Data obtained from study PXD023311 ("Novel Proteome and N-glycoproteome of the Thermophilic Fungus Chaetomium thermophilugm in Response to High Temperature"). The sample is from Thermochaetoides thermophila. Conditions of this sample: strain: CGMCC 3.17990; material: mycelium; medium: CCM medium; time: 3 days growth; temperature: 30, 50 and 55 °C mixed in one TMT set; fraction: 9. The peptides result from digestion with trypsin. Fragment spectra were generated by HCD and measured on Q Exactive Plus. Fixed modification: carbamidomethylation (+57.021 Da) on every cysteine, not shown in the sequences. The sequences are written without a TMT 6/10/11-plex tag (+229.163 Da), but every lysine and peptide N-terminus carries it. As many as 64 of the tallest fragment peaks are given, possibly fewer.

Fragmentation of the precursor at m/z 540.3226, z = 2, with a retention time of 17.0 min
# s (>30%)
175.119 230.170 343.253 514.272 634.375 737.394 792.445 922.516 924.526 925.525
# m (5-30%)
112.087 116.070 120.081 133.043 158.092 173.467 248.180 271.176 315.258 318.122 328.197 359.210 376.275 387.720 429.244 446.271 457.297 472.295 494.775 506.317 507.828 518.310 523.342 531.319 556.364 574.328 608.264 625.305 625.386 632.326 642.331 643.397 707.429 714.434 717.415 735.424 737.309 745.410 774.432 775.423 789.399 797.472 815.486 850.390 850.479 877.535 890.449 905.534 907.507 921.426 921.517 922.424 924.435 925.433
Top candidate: LYQTGLR
Confidence: 99%
PTMs: only the fixed ones | Elemental formula: C46[13C]4H83N12[15N]O13 | Mass error: -2.9 ppm | Intensity explained: 42% | Bonds covered: 6 of 6 | Protein match: Pentafunctional AROM polypeptide (CTHT_0008860, G0S061) | Taxon: Chaetomium thermophilum | Stretches of unproven order: none
Peak annotations: 112.087: R-NH3 immonium | 158.092: y1-NH3 | 175.119: y1 | 230.170: tag ion | 271.176: y2-NH3 | 315.258: a1 | 328.197: y3-NH3 | 343.253: b1 | 429.244: y4-NH3 | 446.271: y4 | 506.317: b2 | 531.319: precursor-H2O++ | 574.328: y5 | 634.375: b3 | 707.429: a4 | 717.415: b4-H2O | 735.424: b4 | 737.394: y6 | 774.432: b5-H2O | 775.423: b5-NH3 | 792.445: b5 | 877.535: a6 | 905.534: b6